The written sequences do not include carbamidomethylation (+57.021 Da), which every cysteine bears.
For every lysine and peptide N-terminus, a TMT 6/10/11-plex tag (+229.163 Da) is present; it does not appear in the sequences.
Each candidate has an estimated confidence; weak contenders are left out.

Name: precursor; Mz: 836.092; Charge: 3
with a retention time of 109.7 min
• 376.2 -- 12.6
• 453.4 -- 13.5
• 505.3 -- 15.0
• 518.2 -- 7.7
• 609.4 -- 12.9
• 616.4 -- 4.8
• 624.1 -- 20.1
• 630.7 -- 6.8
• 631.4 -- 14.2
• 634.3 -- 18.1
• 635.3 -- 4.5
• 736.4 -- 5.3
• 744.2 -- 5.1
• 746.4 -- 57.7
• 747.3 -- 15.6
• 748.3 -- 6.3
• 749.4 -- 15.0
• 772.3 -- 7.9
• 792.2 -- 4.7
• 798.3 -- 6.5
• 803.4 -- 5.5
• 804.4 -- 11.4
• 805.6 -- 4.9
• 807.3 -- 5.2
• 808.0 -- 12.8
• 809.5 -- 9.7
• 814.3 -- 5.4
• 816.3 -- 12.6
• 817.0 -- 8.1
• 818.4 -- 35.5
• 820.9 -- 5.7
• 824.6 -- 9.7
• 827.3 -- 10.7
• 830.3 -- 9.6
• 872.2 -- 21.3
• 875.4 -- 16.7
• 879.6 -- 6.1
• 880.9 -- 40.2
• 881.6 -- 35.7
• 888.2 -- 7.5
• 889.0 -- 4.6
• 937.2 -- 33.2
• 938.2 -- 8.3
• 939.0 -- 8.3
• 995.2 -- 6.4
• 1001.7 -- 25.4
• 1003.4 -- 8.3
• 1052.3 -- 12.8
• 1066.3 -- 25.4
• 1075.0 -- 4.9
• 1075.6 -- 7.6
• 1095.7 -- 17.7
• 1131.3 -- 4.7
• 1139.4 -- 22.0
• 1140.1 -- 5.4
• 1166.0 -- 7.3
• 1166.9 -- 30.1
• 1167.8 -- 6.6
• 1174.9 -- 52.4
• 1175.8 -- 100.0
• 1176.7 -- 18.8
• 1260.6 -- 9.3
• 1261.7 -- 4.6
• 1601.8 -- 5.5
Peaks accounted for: {"376.2": "y1", "505.3": "y2", "634.3": "y3", "749.4": "y4", "624.1": "y8²⁺", "816.3": "y11²⁺", "880.9": "y12²⁺", "995.2": "y14²⁺", "1052.3": "y15²⁺", "1095.7": "y16²⁺", "518.2": "b3", "631.4": "b4", "746.4": "b5", "875.4": "b6", "1003.4": "b7", "1260.6": "b9", "1601.8": "b12", "879.6": "b13²⁺", "937.2": "b14²⁺", "1001.7": "b15²⁺", "1066.3": "b16²⁺", "616.4": "y3-H2O", "453.4": "y5²⁺ or y9-H2O³⁺", "830.3": "precursor-H2O³⁺", "635.3": "y3 M+1", "747.3": "b5 M+1", "1261.7": "b9 M+1"}
Peptide matches:
1) SSNLDEQQELVERDEEK - very strong
Chemical formula: C98[13C]8H174N26[15N]2O41 | Calculated monoisotopic mass: 2505.2600 Da | Explained intensity: 45% | Bond coverage: 13 of 16 | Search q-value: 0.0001 | Measured neutral mass: 2505.254 Da | Stretches of unproven order: Q8-E9, L10-E12

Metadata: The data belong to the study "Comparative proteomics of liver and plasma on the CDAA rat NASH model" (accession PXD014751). Organism of origin: Rattus norvegicus. Liver homogenised, or plasma depleted of six abundant proteins; SDS denaturation, TCEP/iodoacetamide, acetone precipitation, trypsin/LysC digest, TMT labelling, high-pH reversed-phase fractionation into 8 fractions; nanoLC C18 75 cm, Orbitrap Fusion Lumos SPS-MS3. Recorded for this sample: strain: Han Wistar (RjHan:WI); time: 12 weeks on diet; diet: CDAA and CSAA animals mixed in one TMT plex. Digestion enzyme: trypsin. Setup: Orbitrap Fusion Lumos, CID. Fragment tolerance: 0.5 m/z.